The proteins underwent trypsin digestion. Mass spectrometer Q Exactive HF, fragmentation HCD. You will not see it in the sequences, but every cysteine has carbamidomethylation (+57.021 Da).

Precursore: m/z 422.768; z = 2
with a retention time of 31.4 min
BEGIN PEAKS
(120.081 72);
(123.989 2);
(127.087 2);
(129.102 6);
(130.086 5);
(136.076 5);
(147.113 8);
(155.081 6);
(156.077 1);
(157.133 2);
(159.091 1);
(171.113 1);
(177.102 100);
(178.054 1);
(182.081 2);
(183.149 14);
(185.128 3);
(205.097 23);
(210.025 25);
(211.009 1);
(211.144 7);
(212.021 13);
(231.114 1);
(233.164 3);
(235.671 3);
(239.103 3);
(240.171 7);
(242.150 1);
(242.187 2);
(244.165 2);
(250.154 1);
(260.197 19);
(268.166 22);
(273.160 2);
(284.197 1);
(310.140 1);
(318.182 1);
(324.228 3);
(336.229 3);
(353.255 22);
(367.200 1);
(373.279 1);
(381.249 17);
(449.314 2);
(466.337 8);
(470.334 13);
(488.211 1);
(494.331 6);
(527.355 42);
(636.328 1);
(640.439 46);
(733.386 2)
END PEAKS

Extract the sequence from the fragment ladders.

For precursor m/z 422.768 and charge 2+: neutral mass 843.521 Da.

y series, C-terminal residue first, counted from water plus a proton (19.018):
y1 147.113: +128.095 = K
y2 260.197: +113.084 = L/I
y3 373.279: +113.082 = L/I
y4 470.334: +97.055 = P
y5 527.355: +57.021 = G
y6 640.439: +113.084 = L/I
End of the y ladder to MH+: 204.09 = a gap consistent with F + G

b series from the N-terminal end, starting value H+ (1.007):
b2 205.097: +204.090 = a gap consistent with F + G
b3 318.182: +113.085 = L/I

What the steps support is {204.090}LGPLLK; they leave the rest open. I and L are not distinguished.

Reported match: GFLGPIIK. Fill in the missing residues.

The gap of 204.090 is GF, calculated 204.090.
The peptide's calculated mass is 843.522 Da.

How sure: 0.99
Fragment matches: imm. F 120.081 | int. GP-CO 127.087 | y1-H2O 129.102 | y1-NH3 130.086 | y1 147.113 | int. GP 155.081 | int. LG 171.113 | a2 177.102 | int. PI-CO 183.149 | b2 205.097 | int. PI 211.144 | y4 2+ 235.671 | y2-H2O 242.187 | y2 260.197 | int. LGP 268.166 | b3 318.182 | int. PII 324.228 | y3 373.279 | int. LGPI 381.249 | y4 470.334 | y5 527.355 | y6 640.439